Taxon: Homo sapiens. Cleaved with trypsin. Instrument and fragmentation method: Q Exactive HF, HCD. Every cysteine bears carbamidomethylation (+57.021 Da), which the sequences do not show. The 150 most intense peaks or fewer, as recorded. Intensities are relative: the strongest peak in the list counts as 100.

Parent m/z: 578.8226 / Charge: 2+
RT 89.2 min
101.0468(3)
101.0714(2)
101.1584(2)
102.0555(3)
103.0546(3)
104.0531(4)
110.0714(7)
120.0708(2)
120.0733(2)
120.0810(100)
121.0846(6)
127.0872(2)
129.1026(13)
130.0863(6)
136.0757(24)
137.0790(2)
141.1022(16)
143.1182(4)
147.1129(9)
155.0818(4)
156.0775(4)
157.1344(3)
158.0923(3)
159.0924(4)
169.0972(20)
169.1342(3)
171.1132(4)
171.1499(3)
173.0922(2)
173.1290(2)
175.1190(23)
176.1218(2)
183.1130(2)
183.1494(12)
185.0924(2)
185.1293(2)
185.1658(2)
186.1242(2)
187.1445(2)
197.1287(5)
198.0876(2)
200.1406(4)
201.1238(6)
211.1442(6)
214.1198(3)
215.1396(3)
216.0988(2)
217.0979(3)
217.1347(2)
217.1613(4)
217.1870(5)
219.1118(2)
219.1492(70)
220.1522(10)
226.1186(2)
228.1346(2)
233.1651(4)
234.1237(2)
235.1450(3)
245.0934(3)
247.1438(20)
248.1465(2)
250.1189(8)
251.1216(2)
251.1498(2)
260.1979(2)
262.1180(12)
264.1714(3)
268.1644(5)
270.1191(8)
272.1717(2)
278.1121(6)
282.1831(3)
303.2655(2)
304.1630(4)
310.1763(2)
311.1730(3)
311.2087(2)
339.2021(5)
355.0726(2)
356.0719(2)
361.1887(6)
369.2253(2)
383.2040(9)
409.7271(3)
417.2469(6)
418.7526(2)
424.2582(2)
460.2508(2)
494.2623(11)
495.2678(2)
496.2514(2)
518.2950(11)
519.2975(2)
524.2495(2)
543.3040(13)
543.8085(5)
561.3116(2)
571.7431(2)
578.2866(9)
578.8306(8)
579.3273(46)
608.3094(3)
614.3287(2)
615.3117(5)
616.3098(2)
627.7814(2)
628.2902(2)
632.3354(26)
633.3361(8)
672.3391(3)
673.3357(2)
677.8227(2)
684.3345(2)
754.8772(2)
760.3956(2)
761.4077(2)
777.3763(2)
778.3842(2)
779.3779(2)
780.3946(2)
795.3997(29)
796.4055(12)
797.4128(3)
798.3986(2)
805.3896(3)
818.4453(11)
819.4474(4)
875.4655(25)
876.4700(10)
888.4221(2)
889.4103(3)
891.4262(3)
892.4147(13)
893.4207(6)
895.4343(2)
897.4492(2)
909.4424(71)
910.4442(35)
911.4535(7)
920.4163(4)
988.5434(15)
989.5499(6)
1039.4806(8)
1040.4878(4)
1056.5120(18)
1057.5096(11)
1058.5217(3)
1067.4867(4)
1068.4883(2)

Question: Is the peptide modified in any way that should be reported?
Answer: None.

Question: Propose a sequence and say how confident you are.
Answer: APLGPLNPSYK
Estimated probability: 0.99

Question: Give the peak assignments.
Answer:
147.11 y(1)+ +K
310.18 y(2)+ +Y
494.26 y(4)+ +PS
608.31 y(5)+ +N
818.45 y(7)+ +PL
409.73 y(7)++
875.47 y(8)+ +G
988.54 y(9)+ +L
543.30 y(10)++ +P
169.10 b(2)+ +AP
282.18 b(3)+ +L
339.20 b(4)+ +G
129.10 y(1)-H2O+
130.09 y(1)-NH3+
264.17 b(3)-H2O+
141.10 a(2)+
311.21 a(4)+
268.16 internal PLG
672.34 internal PLNPSY
136.08 imm(Y)
137.08 imm(Y) M+1
495.27 y(4)+ M+1
543.81 y(10)++ M+1
819.45 y(7)+ M+1
876.47 y(8)+ M+1
989.55 y(9)+ M+1
Likely interfering peptide: VFNYNTLER, charge 2, m/z 578.29; its peaks: y(1)+ 175.12, b(2)+ 247.14, y(2)+ 304.16, b(3)+ 361.19, y(3)+ 417.25, y(4)+ 518.30, b(4)+ 524.25, y(5)+ 632.34, y(6)+ 795.40, y(7)+ 909.44, y(8)+ 1056.51